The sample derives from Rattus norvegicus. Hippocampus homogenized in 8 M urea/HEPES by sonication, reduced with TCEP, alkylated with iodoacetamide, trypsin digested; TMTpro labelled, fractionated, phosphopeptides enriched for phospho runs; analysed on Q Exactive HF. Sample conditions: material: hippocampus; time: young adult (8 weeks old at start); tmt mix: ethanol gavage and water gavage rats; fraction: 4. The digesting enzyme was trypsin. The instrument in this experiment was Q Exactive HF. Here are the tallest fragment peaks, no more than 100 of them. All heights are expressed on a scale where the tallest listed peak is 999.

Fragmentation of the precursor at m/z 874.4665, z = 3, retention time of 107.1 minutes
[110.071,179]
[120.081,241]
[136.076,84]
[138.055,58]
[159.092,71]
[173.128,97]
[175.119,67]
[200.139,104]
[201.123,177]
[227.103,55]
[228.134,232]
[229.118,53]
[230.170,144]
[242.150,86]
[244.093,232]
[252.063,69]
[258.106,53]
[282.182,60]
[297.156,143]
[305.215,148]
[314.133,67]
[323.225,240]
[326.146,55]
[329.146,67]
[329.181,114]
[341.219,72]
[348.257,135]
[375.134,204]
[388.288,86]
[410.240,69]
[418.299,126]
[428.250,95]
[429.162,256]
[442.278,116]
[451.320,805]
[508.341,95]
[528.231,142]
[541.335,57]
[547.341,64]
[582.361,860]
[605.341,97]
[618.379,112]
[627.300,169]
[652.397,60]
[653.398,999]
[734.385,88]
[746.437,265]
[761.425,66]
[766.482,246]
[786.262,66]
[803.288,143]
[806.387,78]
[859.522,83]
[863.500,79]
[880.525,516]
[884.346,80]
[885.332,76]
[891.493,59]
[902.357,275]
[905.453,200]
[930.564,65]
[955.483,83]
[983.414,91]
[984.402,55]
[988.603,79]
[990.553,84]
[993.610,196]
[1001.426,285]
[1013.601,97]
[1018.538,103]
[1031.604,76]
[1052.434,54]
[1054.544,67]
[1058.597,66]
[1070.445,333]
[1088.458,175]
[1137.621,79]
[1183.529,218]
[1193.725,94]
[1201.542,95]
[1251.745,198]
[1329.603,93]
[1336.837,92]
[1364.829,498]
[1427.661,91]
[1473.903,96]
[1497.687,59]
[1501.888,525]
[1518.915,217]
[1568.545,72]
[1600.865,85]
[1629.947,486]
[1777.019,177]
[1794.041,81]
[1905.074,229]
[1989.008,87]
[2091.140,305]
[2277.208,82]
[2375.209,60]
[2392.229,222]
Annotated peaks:
y1+: 451.320
y2+: 582.361
y3+: 653.398
y4+: 766.482
y5+: 880.525
y6+: 993.610
y8+: 1193.725
b2+: 244.093
b3+: 375.134
b7+: 803.288
b8+: 902.357
b9+: 1001.426
b10+: 1088.458
b11+: 1201.542
b12+: 1329.603
y5-NH3+: 863.500
b7-NH3+: 786.262
b8-H2O+: 884.346
b8-NH3+: 885.332
b9-H2O+: 983.414
b9-NH3+: 984.402
b10-H2O+: 1070.445
b11-H2O+: 1183.529
b14-H2O+: 1497.687
int(PSE): 314.133
int(SLQ): 329.181
int(LQV): 341.219
int(VSLQ): 428.250
int(PSED): 429.162
int(PSEDV): 528.231
int(PSEDVV): 627.300
cleaved tag: 305.215
Peptide: QDMPSEDVVSLQVSLINLAMK(+304.21) - 99%
Modifications: a TMTpro tag on K21
Elemental formula: C107[13C]7H194N26[15N]2O37S2
Precursor error: +0.0 ppm
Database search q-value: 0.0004
Taxon: Rattus norvegicus
Neutral mass: 2620.378 Da
Stretches of unproven order: Q1-D2, P4-D7, S14-L15